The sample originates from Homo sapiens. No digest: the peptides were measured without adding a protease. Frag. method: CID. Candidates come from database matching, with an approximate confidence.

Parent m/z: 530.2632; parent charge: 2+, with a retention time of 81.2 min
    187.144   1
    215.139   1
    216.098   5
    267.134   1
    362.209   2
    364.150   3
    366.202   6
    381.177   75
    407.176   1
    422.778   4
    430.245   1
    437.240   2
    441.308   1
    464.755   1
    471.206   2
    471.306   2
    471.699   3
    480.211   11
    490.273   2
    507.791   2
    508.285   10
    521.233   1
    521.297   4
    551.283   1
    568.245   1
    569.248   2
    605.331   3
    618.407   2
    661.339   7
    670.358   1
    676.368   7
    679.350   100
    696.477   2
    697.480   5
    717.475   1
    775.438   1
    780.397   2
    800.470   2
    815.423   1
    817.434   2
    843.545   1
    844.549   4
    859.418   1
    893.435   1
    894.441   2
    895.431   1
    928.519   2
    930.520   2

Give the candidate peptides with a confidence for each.
MYTLGITNF (98%)

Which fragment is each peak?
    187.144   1 int. TL-CO
    215.139   1 int. TL
    216.098   5 int. TN
    267.134   1 unknown
    362.209   2 unknown
    364.150   3 y3-NH3
    366.202   6 unknown
    381.177   75 y3
    407.176   1 unknown
    422.778   4 unknown
    430.245   1 unknown
    437.240   2 unknown
    441.308   1 unknown
    464.755   1 unknown
    471.206   2 unknown
    471.306   2 unknown
    471.699   3 unknown
    480.211   11 unknown
    490.273   2 unknown
    507.791   2 unknown
    508.285   10 unknown
    521.233   1 unknown
    521.297   4 unknown
    551.283   1 y5
    568.245   1 unknown
    569.248   2 unknown
    605.331   3 unknown
    618.407   2 unknown
    661.339   7 b6-H2O
    670.358   1 unknown
    676.368   7 unknown
    679.350   100 b6
    696.477   2 unknown
    697.480   5 unknown
    717.475   1 unknown
    775.438   1 unknown
    780.397   2 b7
    800.470   2 unknown
    815.423   1 unknown
    817.434   2 unknown
    843.545   1 unknown
    844.549   4 unknown
    859.418   1 unknown
    893.435   1 unknown
    894.441   2 b8
    895.431   1 unknown
    928.519   2 unknown
    930.520   2 unknown

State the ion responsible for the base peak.
The identity of the m/z 679.350 peak is b6: the first 6 residues (MYTLGI), charge 1+.